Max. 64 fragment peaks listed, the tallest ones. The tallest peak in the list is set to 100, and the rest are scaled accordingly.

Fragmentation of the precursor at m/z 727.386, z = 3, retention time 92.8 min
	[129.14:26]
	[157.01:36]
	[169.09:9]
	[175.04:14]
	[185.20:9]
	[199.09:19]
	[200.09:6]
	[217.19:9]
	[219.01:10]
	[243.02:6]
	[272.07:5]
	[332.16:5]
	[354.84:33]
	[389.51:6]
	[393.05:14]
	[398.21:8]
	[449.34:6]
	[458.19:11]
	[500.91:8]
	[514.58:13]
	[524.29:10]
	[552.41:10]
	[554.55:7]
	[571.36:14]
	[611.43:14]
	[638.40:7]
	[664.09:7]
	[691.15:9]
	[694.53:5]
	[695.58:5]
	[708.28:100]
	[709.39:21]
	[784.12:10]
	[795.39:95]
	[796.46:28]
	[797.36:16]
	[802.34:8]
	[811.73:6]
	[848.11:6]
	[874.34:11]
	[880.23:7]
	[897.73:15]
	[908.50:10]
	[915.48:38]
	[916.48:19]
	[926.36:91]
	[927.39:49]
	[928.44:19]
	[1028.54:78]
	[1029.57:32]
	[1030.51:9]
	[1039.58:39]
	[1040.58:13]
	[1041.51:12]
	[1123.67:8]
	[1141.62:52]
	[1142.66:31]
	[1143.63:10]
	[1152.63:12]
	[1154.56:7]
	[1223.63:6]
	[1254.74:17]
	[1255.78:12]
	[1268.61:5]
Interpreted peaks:
175.04 → y1 +R
524.29 → y4 +MAF
708.28 → y6 +PS
354.84 → y6²⁺
795.39 → y7 +S
398.21 → y7²⁺
926.36 → y8 +M
1039.58 → y9 +L
1152.63 → y10 +L
802.34 → b7
915.48 → b8 +L
1028.54 → b9 +L
514.58 → b9²⁺
1141.62 → b10 +L
571.36 → b10²⁺
1254.74 → b11 +L
157.01 → y1-H2O
1123.67 → b10-H2O
458.19 → b4 or b8²⁺
709.39 → y6 M+1
796.46 → y7 M+1
916.48 → b8 M+1
927.39 → y8 M+1
1029.57 → b9 M+1
1040.58 → y9 M+1
1142.66 → b10 M+1
1255.78 → b11 M+1
Ranked matches:
  KLSEQESLLLLMSPSMAFR, 0.99
Molecular formula: C96H162N24O29S2
Theoretical neutral mass: 2179.1381 Da
Share of listed intensity explained: 71%
Organism: Mus musculus
Neutral mass: 2179.136 Da
Order not shown by the fragments: K1-S7, P14-S15, M16-F18

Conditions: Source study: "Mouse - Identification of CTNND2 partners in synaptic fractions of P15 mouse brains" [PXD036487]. Sample from Mus musculus. The study seeks binding partners of the synaptic protein CTNND2 (delta-catenin) in developing synapses. Synaptic membrane fractions from postnatal day 15 mouse brains were immunoprecipitated with an anti-CTNND2 antibody or control rabbit IgG, and the bound proteins were identified by LC-MS/MS. Recorded for this sample: strain: Swiss; material: brain synaptic membrane fraction; time: postnatal day 15. The proteins underwent trypsin digestion. Fragmentation was carried out by HCD, with Orbitrap Fusion as the instrument. Fragment m/z values are accurate only to about 0.5.